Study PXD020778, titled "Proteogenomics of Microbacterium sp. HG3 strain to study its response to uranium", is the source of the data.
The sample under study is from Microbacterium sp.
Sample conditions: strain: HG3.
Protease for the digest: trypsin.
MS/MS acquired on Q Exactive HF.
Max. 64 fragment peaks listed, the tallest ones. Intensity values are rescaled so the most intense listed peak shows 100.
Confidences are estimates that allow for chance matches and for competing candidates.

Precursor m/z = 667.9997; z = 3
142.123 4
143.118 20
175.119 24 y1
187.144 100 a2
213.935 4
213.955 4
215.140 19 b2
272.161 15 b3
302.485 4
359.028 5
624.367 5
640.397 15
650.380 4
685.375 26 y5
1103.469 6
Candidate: TLGIEYM[Oxidation]HIQDPEQRR
Probability correct: 90%
Elemental formula: C85H136N26O28S
Theoretical neutral mass: 2000.9738 Da
Cleavages seen: 4 of 15
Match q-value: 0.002
Measured neutral mass: 2000.977 Da
Order not fixed by the main ion series: T1-L2, I4-D11, P12-R15